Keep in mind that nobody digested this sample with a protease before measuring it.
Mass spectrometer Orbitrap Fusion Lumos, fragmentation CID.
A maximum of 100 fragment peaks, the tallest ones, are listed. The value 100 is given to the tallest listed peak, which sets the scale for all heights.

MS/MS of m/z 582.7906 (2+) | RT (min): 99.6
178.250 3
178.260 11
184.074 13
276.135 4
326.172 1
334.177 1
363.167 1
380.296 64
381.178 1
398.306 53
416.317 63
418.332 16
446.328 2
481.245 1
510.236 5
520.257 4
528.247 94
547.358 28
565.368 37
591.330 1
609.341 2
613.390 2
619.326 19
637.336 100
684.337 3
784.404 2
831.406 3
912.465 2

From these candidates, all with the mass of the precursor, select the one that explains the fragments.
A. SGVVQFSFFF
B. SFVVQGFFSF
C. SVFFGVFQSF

(C)

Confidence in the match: confident
Peak identities: 381.18 -> y3 | 528.25 -> y4 | 684.34 -> y6 | 831.41 -> y7 | 334.18 -> b3 | 481.25 -> b4 | 637.34 -> b6 | 784.40 -> b7 | 912.47 -> b8 | 363.17 -> y3-H2O | 510.24 -> y4-H2O | 520.26 -> b5-H2O | 619.33 -> b6-H2O | 609.34 -> a6 | 276.14 -> int(FQ)